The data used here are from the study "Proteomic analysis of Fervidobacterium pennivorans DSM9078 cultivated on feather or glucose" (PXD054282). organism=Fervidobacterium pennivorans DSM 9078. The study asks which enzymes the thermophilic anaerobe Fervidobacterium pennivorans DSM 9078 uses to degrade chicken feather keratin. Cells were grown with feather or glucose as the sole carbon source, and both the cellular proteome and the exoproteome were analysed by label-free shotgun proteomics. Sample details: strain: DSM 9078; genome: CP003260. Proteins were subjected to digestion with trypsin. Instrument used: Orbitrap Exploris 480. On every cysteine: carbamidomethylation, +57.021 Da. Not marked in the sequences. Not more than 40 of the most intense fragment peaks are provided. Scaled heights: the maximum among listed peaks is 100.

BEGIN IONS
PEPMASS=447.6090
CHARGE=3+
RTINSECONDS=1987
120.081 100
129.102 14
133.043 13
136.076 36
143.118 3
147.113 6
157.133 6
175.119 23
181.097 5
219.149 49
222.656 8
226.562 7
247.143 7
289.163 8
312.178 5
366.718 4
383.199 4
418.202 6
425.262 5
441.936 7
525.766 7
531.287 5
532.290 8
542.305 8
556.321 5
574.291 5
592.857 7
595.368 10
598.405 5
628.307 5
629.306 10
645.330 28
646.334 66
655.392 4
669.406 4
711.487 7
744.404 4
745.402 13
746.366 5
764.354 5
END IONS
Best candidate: RAVNTLLEIRR
Reliability: good, 90%
Competing matches: n/a
Elemental formula: C57H105N21O16
Share of listed intensity explained: 12%
Protein match: Uncharacterized protein, gamma-carboxymuconolactone decarboxylase subunit like protein (Ferpe_0427, H9UAM4)
Taxon: Fervidobacterium pennivorans
Neutral mass: 1339.805 Da
Residues whose order the peaks leave open: A2-T5, L7-E8, I9-R10
Ions assigned: 175.119 y1, 222.656 y3++, 441.936 precursor-NH3+++, 542.305 b5, 556.321 y4-NH3, 592.857 y10++, 655.392 b6, 669.406 y5-NH3
Further peaks fit a co-eluting peptide: FVNLENR, charge 2, m/z 446.24; its peaks: 247.143 b2, 289.163 y2, 418.202 y3, 531.287 y4, 645.330 y5, 744.404 y6